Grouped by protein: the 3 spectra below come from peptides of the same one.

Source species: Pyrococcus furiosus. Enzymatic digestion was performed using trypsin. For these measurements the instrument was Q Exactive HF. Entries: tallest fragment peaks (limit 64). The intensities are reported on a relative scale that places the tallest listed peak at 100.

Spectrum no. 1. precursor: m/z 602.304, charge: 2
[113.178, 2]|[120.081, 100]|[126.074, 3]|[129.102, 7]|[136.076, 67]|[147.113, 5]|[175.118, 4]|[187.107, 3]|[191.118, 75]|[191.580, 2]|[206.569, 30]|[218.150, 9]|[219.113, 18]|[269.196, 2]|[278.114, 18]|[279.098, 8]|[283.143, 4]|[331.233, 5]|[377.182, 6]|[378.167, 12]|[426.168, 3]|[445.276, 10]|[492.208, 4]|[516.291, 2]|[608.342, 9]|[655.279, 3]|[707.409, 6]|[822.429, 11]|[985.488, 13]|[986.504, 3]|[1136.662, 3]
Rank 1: AFYDVYNIAK
Conf.: 99%
Alternative assignments: nothing close
Assignments: 120.081 [imm(F)]; 129.102 [y1-H2O]; 136.076 [imm(Y)]; 147.113 [y1]; 191.118 [a2]; 218.150 [y2]; 219.113 [b2]; 278.114 [internal YN]; 279.098 [internal YD]; 331.233 [y3]; 377.182 [internal VYN]; 378.167 [internal YDV]; 426.168 [internal FYD]; 445.276 [y4]; 492.208 [internal DVYN]; 608.342 [y5]; 707.409 [y6]; 822.429 [y7]; 985.488 [y8]

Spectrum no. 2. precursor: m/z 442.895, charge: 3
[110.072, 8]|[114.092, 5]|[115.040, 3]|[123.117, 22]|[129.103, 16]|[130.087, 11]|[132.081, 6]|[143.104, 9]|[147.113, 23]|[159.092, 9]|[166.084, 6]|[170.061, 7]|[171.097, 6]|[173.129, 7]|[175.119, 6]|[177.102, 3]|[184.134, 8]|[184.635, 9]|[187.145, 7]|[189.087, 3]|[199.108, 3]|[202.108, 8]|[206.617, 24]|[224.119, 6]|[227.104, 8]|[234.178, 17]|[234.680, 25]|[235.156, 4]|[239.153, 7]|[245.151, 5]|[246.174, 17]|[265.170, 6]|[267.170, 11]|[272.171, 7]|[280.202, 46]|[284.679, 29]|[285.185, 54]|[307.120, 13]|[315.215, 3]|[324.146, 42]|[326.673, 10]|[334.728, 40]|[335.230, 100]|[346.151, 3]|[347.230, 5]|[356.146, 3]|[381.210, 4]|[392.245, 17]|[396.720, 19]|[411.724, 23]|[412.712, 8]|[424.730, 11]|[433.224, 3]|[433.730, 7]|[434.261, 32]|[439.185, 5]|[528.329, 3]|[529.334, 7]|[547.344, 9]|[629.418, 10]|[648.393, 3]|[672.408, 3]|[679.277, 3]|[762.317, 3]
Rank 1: WHPEETLSTVK
Conf.: 99%
Alternative assignments: nothing close
Assignments: 110.072 [imm(H)]; 129.103 [y1-H2O]; 130.087 [y1-NH3]; 147.113 [y1]; 159.092 [imm(W)]; 265.170 [y5-H2O^2]; 324.146 [b2]; 347.230 [y3]; 434.261 [y4]; 529.334 [y5-H2O]; 547.344 [y5]; 648.393 [y6]; 762.317 [b6-H2O]

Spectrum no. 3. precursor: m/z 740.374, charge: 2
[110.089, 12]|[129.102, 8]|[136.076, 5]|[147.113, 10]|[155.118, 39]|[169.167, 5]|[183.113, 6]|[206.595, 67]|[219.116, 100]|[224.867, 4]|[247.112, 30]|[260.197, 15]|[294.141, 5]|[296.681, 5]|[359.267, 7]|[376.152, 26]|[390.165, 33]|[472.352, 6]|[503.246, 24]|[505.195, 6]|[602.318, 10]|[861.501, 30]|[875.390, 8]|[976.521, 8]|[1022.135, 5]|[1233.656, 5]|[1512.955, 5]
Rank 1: M(ox)VEQDPYEIVIK
Conf.: 99%
Alternative assignments: nothing close
Assignments: 129.102 [y1-H2O]; 136.076 [imm(Y)]; 147.113 [y1]; 183.113 [b2-CH4SO]; 219.116 [a2]; 247.112 [b2]; 260.197 [y2]; 359.267 [y3]; 376.152 [b3]; 390.165 [internal PYE]; 472.352 [y4]; 503.246 [internal PYEI]; 505.195 [internal DPYE]; 602.318 [internal PYEIV]; 861.501 [y7]; 976.521 [y8]; 1233.656 [y10]

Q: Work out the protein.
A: Glutamate dehydrogenase (gdhA, P80319).

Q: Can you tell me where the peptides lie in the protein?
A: MVEQDPYEIVIK (1-12), WHPEETLSTVK (74-84), AFYDVYNIAK (381-390).

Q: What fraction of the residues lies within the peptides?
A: 8% of the sequence (33 out of 420 residues).